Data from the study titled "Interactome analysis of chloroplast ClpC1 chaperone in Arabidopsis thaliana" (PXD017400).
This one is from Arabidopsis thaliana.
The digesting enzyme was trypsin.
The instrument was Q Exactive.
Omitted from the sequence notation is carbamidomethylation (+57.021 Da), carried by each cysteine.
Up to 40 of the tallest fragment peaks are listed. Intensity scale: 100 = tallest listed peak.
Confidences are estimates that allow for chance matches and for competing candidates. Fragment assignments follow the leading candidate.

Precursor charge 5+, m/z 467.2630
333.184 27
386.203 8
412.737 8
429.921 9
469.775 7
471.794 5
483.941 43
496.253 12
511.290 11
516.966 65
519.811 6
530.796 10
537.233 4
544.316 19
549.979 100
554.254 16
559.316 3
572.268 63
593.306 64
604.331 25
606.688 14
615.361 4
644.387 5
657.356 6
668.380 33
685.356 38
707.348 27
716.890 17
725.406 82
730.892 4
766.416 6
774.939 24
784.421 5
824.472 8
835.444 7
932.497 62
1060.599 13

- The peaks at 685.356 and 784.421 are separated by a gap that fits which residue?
  The residue matching the gap of 99.065 is valine (V), residue mass 99.068.

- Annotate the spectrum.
  333.184 -> y3, 496.253 -> y4, 593.306 -> y5, 707.348 -> y6, 835.444 -> y7, 932.497 -> y8, 1060.599 -> y9, 530.796 -> y9^2, 604.331 -> y10^2, 668.380 -> y11^2, 725.406 -> y12^2, 483.941 -> y12^3, 774.939 -> y13^2, 516.966 -> y13^3, 824.472 -> y14^2, 549.979 -> y14^3, 606.688 -> y16^3, 386.203 -> b3, 572.268 -> b5, 685.356 -> b6, 784.421 -> b7, 716.890 -> y12-17^2, 554.254 -> b5-18, 766.416 -> b7-18, 657.356 -> a6

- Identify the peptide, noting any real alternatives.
  KQEEGIVVNKFKPKNPYTGR (firm)

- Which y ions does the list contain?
  y3, y4, y5, y6, y7, y8, y9, y10, y11, y12, y13, y14 and y16.

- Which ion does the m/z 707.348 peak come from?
  m/z 707.348: y6, the last 6 residues (NPYTGR), charge 1+.

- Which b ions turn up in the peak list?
  b3, b5, b6 and b7.

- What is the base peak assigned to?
  Assignment for m/z 549.979: y14^3, i.e. the last 14 residues (VVNKFKPKNPYTGR), charge 3+.